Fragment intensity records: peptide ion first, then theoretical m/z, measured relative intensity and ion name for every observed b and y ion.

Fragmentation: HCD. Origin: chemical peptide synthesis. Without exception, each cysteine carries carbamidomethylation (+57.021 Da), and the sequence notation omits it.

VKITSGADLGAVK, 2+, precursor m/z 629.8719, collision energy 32
147.113 10 y1
228.171 56 b2
246.181 7 y2
317.218 5 y3
341.255 32 b3
374.240 17 y4
442.302 4 b4
471.766 1 b10(2+)
487.324 27 y5
507.285 2 b11(2+)
529.334 3 b5
580.338 30 y12(2+)
602.351 7 y6
657.393 1 b7
730.409 19 y8
817.441 39 y9
918.489 100 y10
942.525 2 b10
1013.563 9 b11
1031.573 94 y11
1112.631 2 b12
1159.668 2 y12

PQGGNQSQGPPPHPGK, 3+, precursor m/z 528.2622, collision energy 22
226.119 19 b2
301.187 62 y3
365.206 63 y7(2+)
393.716 52 y8(2+)
454.204 7 b5
457.746 17 y9(2+)
501.262 12 y10(2+)
582.263 33 b6
632.352 29 y6
641.800 50 b13(2+)
669.295 19 b7
679.334 43 y14(2+)
729.404 74 y7
786.426 100 y8
797.354 20 b8
854.375 19 b9
914.484 10 y9

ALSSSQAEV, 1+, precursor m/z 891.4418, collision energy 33
118.086 5 y1
185.128 100 b2
247.129 12 y2
272.160 65 b3
318.166 14 y3
359.193 17 b4
446.225 37 y4
533.257 4 y5
574.283 36 b6
645.320 47 b7
774.363 8 b8

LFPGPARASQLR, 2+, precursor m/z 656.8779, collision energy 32
175.119 37 y1
261.160 13 b2
288.203 2 y2
365.720 1 y6(2+)
449.764 3 y8(2+)
478.275 2 y9(2+)
503.294 3 y4
513.280 1 b10(2+)
526.802 100 y10(2+)
574.331 8 y5
600.336 15 y11(2+)
739.425 2 b7
897.494 2 b9
955.543 2 y9
1025.553 3 b10
1052.596 7 y10
1138.637 11 b11

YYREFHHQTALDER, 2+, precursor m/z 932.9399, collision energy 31
175.119 20 y1
304.162 100 y2
419.188 3 y3
483.235 4 b3
532.273 1 y4
581.265 2 b8(2+)
603.310 2 y5
612.278 3 b4
631.789 2 b9(2+)
667.307 3 b10(2+)
704.357 3 y6
759.346 2 b5
769.877 3 y12(2+)
781.363 5 b12(2+)
832.416 3 y7
845.884 2 b13(2+)
851.408 2 y13(2+)
896.405 6 b6
969.475 6 y8
1033.464 4 b7
1106.534 3 y9
1161.522 2 b8
1253.602 3 y10
1333.607 1 b10
1382.645 3 y11
1446.691 1 b11
1561.718 39 b12
1690.761 4 b13

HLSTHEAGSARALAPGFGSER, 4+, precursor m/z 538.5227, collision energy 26
175.119 16 y1
251.150 20 b2
288.648 41 b5(2+)
298.145 5 y5(2+)
353.169 72 b6(2+)
375.182 51 y7(2+)
388.688 34 b7(2+)
410.701 5 y8(2+)
417.199 4 b8(2+)
440.234 4 y13(3+)
444.565 6 b13(3+)
448.215 21 y4
468.244 25 b14(3+)
500.595 7 b15(3+)
519.602 12 b16(3+)
568.625 5 b17(3+)
571.620 6 y17(3+)
576.289 15 b5
616.331 9 y12(2+)
634.314 35 y19(3+)
652.305 22 y6
659.847 5 y13(2+)
666.344 23 b13(2+)
672.008 30 y20(3+)
688.357 73 y14(2+)
701.863 70 b14(2+)
705.331 7 b6
723.876 100 y15(2+)
749.358 23 y7
778.900 27 b16(2+)
788.397 55 y16(2+)
907.451 9 y18(2+)

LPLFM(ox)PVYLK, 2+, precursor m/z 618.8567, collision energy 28
147.113 12 y1
211.144 20 b2
260.197 6 y2
324.228 6 b3
423.260 3 y3
471.297 2 b4
513.788 3 y8(2+)
562.315 100 y9(2+)
618.332 79 b5
766.417 11 y6
913.485 21 y7
977.516 7 b8
1026.569 17 y8
1123.622 7 y9

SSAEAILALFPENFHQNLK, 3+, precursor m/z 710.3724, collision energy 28
147.113 14 y1
175.071 13 b2
246.108 9 b3
260.197 5 y2
375.151 14 b4
446.188 33 b5
559.272 26 b6
563.786 100 y9(2+)
637.320 64 y10(2+)
639.357 28 y5
672.356 16 b7
693.862 35 y11(2+)
729.380 67 y12(2+)
743.393 12 b8
785.922 73 y13(2+)
786.426 75 y6
842.464 29 y14(2+)
877.983 23 y15(2+)
900.469 12 y7
942.504 20 y16(2+)
1126.564 87 y9
1273.632 26 y10

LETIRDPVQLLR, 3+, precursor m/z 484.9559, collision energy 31
175.119 5 y1
243.134 12 b2
265.176 1 y4(2+)
288.203 2 y2
344.182 1 b3
363.237 1 y6(2+)
364.701 1 b6(2+)
401.287 5 y3
413.227 1 b7(2+)
462.761 1 b8(2+)
498.801 3 y8(2+)
526.790 1 b9(2+)
529.346 18 y4
555.343 8 y9(2+)
583.332 1 b10(2+)
605.867 100 y10(2+)
613.367 1 b5
628.414 1 y5
670.388 43 y11(2+)
725.467 11 y6
728.394 4 b6
825.446 2 b7
840.494 2 y7
924.515 2 b8
1052.573 1 b9
1165.658 1 b10

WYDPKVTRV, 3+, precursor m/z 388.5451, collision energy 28
118.086 3 y1
274.187 1 y2
301.703 11 y5(2+)
350.150 3 b2
350.229 100 y6(2+)
375.235 20 y3
407.743 1 y7(2+)
465.177 5 b3
474.303 70 y4
489.274 3 y8(2+)
602.398 38 y5
699.451 4 y6

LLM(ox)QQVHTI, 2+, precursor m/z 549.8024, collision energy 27
132.102 1 y1
227.175 42 b2
233.150 14 y2
370.208 31 y3
374.211 21 b3
433.731 7 b7(2+)
436.718 61 y7(2+)
469.277 15 y4
484.255 20 b8(2+)
493.260 47 y8(2+)
502.269 4 b4
597.336 16 y5
630.328 6 b5
725.394 40 y6
729.396 6 b6
866.455 6 b7
872.429 100 y7
967.503 2 b8
985.514 14 y8

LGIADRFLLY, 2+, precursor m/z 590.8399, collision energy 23
171.113 4 b2
182.081 41 y1
284.197 9 b3
295.165 45 y2
355.234 5 b4
387.219 3 b7(2+)
408.249 2 y3
443.761 34 b8(2+)
470.261 2 b5
500.303 53 b9(2+)
505.787 9 y8(2+)
534.298 2 y9(2+)
555.318 2 y4
626.362 4 b6
711.419 3 y5
773.430 15 b7
826.446 16 y6
886.515 100 b8
897.483 39 y7
999.599 60 b9
1010.567 6 y8
1067.588 15 y9